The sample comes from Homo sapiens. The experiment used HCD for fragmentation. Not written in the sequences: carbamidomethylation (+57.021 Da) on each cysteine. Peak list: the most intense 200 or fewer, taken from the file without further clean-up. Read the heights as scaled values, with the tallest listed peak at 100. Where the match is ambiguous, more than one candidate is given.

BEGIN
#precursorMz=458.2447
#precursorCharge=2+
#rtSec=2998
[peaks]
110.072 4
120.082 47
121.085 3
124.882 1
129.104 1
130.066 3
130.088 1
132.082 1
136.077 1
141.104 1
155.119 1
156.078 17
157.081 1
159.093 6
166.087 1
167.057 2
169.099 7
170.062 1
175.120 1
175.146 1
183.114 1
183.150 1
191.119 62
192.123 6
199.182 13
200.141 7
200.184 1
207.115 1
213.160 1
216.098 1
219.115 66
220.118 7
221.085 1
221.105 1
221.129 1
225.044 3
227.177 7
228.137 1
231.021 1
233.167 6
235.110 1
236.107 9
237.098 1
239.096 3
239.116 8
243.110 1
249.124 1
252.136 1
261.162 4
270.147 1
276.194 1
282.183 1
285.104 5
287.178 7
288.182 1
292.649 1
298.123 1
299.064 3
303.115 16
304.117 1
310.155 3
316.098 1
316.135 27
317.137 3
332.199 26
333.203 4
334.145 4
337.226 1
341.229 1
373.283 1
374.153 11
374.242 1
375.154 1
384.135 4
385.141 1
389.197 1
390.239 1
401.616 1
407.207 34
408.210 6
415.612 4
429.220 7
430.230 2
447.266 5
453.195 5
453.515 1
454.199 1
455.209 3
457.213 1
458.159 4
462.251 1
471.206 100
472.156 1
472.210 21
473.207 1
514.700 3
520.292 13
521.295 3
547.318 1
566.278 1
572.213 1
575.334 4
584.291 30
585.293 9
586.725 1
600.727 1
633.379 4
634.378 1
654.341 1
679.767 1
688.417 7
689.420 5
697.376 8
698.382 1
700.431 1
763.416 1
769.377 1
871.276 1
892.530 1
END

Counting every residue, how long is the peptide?
The peptide has 8 residues.

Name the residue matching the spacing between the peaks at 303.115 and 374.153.
Gap: 71.038 | Match: alanine (A) | Residue mass: 71.037

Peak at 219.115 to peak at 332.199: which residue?
It works out to 113.084, which fits leucine or isoleucine (L/I) (residue mass 113.084).

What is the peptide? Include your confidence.
- AFILPAM[Oxidation]H - 99%

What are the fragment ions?
- H immonium, 110.07
- F immonium, 120.08
- F immonium isotope, 121.09
- internal-PA-28, 141.10
- y1, 156.08
- y1 isotope, 157.08
- internal-PA, 169.10
- a2, 191.12
- a2 isotope, 192.12
- internal-IL-28, 199.18
- internal-IL-28 isotope, 200.18
- b2, 219.12
- b2 isotope, 220.12
- internal-IL, 227.18
- internal-FI-28, 233.17
- y4^2+, 236.11
- y2-64, 239.12
- internal-FI, 261.16
- internal-LPA, 282.18
- y2-18, 285.10
- y5^2+, 292.65
- y2, 303.12
- y2 isotope, 304.12
- y3-64, 310.16
- internal-PAM[Oxidation], 316.14
- internal-PAM[Oxidation] isotope, 317.14
- b3, 332.20
- b3 isotope, 333.20
- y3, 374.15
- y3 isotope, 375.15
- y4-64, 407.21
- y4-64 isotope, 408.21
- internal-LPAM[Oxidation], 429.22
- y4-18, 453.20
- y4-18 isotope, 454.20
- y4, 471.21
- y4 isotope, 472.21
- y5-64, 520.29
- y5-64 isotope, 521.30
- y5, 584.29
- y5 isotope, 585.29
- y6-64, 633.38
- y6-64 isotope, 634.38
- y6, 697.38
- y6 isotope, 698.38

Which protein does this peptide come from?
Galactoside alpha-(1,2)-fucosyltransferase 1 (FUT1, P19526), residues 110 to 117.

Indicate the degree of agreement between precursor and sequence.
The calculated m/z comes out at 458.2415, for an error of +7.0 ppm.